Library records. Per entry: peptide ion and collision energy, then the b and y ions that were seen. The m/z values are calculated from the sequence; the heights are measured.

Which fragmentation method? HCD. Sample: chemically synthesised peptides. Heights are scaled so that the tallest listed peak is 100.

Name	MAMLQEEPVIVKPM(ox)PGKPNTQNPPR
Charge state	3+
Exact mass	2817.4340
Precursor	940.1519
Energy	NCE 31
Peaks
175.119: 4.1 <y(1)>
203.085: 100.0 <b(2)>
272.172: 6.2 <y(2)>
334.125: 95.9 <b(3)>
369.224: 19.6 <y(3)>
447.209: 14.4 <b(4)>
483.267: 5.2 <y(4)>
575.268: 7.2 <b(5)>
603.323: 8.2 <y(11)++>
704.311: 8.2 <b(6)>
712.374: 3.1 <y(6)>
725.367: 19.6 <y(13)++>
789.414: 19.6 <y(14)++>
833.353: 4.1 <b(7)>
838.949: 8.2 <y(15)++>
895.491: 10.3 <y(16)++>
923.469: 50.5 <y(8)>
945.025: 3.1 <y(17)++>
993.551: 54.6 <y(18)++>
1051.564: 5.2 <y(9)>
1058.073: 14.4 <y(19)++>
1108.586: 3.1 <y(10)>
1122.594: 18.6 <y(20)++>
1168.594: 2.1 <b(21)++>
1205.639: 35.1 <y(11)>
1243.165: 4.1 <y(22)++>
1352.674: 3.1 <y(12)>
1369.722: 3.1 <b(12)>
1449.727: 45.4 <y(13)>
1577.822: 8.2 <y(14)>
1676.890: 2.1 <y(15)>
END

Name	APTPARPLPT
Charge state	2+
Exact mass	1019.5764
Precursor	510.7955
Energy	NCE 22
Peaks
169.097: 20.0 <b(2)>
217.118: 32.0 <y(2)>
270.145: 45.0 <b(3)>
376.227: 21.0 <y(7)++>
402.740: 4.0 <b(8)++>
426.751: 26.0 <y(8)++>
427.255: 11.0 <y(4)>
451.266: 7.0 <b(9)++>
475.277: 37.0 <y(9)++>
583.356: 1.0 <y(5)>
594.336: 4.0 <b(6)>
654.393: 5.0 <y(6)>
751.446: 100.0 <y(7)>
804.473: 28.0 <b(8)>
852.494: 36.0 <y(8)>
949.547: 2.0 <y(9)>
END

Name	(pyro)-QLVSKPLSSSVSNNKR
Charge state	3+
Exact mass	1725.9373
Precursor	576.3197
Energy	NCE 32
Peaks
175.119: 13.0 <y(1)>
225.123: 4.0 <b(2)>
266.154: 3.0 <y(4)++>
303.214: 3.0 <y(2)>
309.670: 22.0 <y(5)++>
324.192: 12.0 <b(3)>
359.204: 10.0 <y(6)++>
375.231: 1.0 <b(7)++>
402.720: 10.0 <y(7)++>
411.224: 10.0 <b(4)>
417.257: 7.0 <y(3)>
418.747: 2.0 <b(8)++>
446.236: 10.0 <y(8)++>
489.752: 13.0 <y(9)++>
531.300: 21.0 <y(4)>
539.319: 5.0 <b(5)>
546.294: 7.0 <y(10)++>
555.314: 1.0 <b(11)++>
594.820: 100.0 <y(11)++>
618.332: 97.0 <y(5)>
636.372: 4.0 <b(6)>
658.868: 14.0 <y(12)++>
702.384: 26.0 <y(13)++>
717.400: 21.0 <y(6)>
749.456: 6.0 <b(7)>
751.918: 6.0 <y(14)++>
804.432: 16.0 <y(7)>
836.488: 3.0 <b(8)>
891.464: 11.0 <y(8)>
978.496: 19.0 <y(9)>
1010.552: 6.0 <b(10)>
1091.580: 3.0 <y(10)>
1188.633: 6.0 <y(11)>
END

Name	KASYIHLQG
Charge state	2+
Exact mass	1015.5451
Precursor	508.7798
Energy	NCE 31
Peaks
200.139: 23.0 <b(2)>
204.098: 75.4 <y(2)>
287.171: 6.6 <b(3)>
317.182: 26.2 <y(3)>
350.692: 100.0 <b(6)++>
407.235: 34.4 <b(7)++>
450.235: 6.6 <b(4)>
454.241: 70.5 <y(4)>
471.264: 65.6 <b(8)++>
563.319: 36.1 <b(5)>
567.325: 19.7 <y(5)>
700.378: 88.6 <b(6)>
730.388: 11.5 <y(6)>
813.462: 78.7 <b(7)>
817.420: 75.4 <y(7)>
888.457: 80.3 <y(8)>
END

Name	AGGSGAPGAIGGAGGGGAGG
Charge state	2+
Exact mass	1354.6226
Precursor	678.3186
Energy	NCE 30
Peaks
129.066: 15.0 <b(2)>
133.061: 21.0 <y(2)>
186.087: 11.0 <b(3)>
204.098: 16.0 <y(3)>
261.119: 7.0 <y(4)>
273.119: 10.0 <b(4)>
318.141: 9.0 <y(5)>
330.141: 20.0 <b(5)>
375.162: 11.0 <y(6)>
401.178: 63.0 <b(6)>
432.184: 18.0 <y(7)>
498.231: 6.0 <b(7)>
503.221: 8.0 <y(8)>
555.252: 7.0 <b(8)>
560.242: 14.0 <y(9)>
617.264: 59.0 <y(10)>
626.289: 37.0 <b(9)>
730.348: 25.0 <y(11)>
739.373: 29.0 <b(10)>
853.416: 7.0 <b(12)>
858.406: 4.0 <y(13)>
924.453: 12.0 <b(13)>
955.459: 100.0 <y(14)>
981.475: 4.0 <b(14)>
1095.518: 4.0 <b(16)>
1152.539: 20.0 <b(17)>
END

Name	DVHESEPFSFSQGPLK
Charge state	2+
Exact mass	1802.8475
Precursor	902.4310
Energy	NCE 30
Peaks
147.113: 26.0 <y(1)>
352.162: 76.0 <b(3)>
357.250: 10.0 <y(3)>
414.271: 27.0 <y(4)>
481.204: 47.0 <b(4)>
542.330: 11.0 <y(5)>
568.236: 20.0 <b(5)>
629.362: 14.0 <y(6)>
697.279: 27.0 <b(6)>
795.383: 84.0 <y(14)++>
844.918: 15.0 <y(15)++>
863.462: 20.0 <y(8)>
1107.583: 100.0 <y(10)>
1236.626: 17.0 <y(11)>
1323.658: 31.0 <y(12)>
1452.701: 13.0 <y(13)>
END

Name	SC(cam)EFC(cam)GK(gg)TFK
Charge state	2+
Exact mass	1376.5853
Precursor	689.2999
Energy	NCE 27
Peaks
147.113: 23.0 <y(1)>
248.070: 70.0 <b(2)>
294.181: 10.0 <y(2)>
377.113: 46.0 <b(3)>
395.229: 14.0 <y(3)>
524.181: 8.0 <b(4)>
637.367: 9.0 <y(4)>
645.784: 20.0 <y(9)++>
694.388: 54.0 <y(5)>
854.419: 70.0 <y(6)>
1001.487: 91.0 <y(7)>
1130.530: 100.0 <y(8)>
END

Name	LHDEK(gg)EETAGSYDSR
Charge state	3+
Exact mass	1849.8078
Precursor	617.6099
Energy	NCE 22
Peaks
251.150: 20.0 <b(2)>
262.151: 26.0 <y(2)>
314.140: 3.0 <y(5)++>
366.177: 4.0 <b(3)>
377.178: 6.0 <y(3)>
378.170: 3.0 <y(7)++>
428.693: 8.0 <y(8)++>
433.704: 6.0 <b(6)++>
493.215: 3.0 <y(9)++>
495.220: 5.0 <b(4)>
498.225: 25.0 <b(7)++>
540.241: 24.0 <y(4)>
548.749: 40.0 <b(8)++>
557.736: 3.0 <y(10)++>
584.267: 65.0 <b(9)++>
612.778: 16.0 <b(10)++>
627.273: 25.0 <y(5)>
656.294: 13.0 <b(11)++>
678.805: 2.0 <y(11)++>
684.295: 100.0 <y(6)>
737.358: 4.0 <b(5)>
737.826: 4.0 <b(12)++>
743.326: 4.0 <y(12)++>
755.332: 51.0 <y(7)>
795.339: 25.0 <b(13)++>
800.840: 31.0 <y(13)++>
856.380: 26.0 <y(8)>
866.400: 6.0 <b(6)>
869.369: 3.0 <y(14)++>
985.422: 7.0 <y(9)>
995.443: 11.0 <b(7)>
1096.491: 3.0 <b(8)>
END